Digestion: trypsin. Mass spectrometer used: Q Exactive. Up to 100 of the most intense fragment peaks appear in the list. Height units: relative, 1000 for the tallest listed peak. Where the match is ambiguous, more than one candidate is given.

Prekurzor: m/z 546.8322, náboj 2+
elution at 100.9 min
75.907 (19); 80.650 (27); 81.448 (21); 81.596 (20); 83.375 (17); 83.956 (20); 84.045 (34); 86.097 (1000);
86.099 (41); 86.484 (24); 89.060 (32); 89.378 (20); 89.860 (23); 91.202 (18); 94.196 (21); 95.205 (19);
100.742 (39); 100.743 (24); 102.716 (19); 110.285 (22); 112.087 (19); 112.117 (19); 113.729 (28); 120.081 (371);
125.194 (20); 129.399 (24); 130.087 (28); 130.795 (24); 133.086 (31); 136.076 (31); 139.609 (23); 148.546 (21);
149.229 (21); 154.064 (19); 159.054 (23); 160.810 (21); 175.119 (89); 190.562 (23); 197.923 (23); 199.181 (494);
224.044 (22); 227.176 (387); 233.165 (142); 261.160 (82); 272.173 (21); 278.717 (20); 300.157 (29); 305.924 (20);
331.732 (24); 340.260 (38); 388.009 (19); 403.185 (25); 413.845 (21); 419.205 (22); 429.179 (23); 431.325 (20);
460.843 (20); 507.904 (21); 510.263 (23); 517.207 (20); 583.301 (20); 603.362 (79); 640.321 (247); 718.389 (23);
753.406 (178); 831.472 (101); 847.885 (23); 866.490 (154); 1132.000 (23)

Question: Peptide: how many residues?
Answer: 9 residues in total.

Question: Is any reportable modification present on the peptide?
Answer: No modifications to list.

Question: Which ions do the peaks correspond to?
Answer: [(175.119, "y1 +R"), (583.301, "y4 +FFN"), (640.321, "y5 +G"), (753.406, "y6 +L"), (866.490, "y7 +L"), (227.176, "b2 +LL"), (340.260, "b3 +L"), (419.205, "y3-NH3"), (199.181, "a2"), (86.097, "imm L/I"), (112.087, "imm R-NH3"), (120.081, "imm F")]

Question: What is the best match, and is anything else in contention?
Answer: LLLLGFFNR
Confidence: 95%

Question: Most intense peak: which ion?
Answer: Identity of m/z 86.097: imm L/I - the immonium ion of leucine or isoleucine.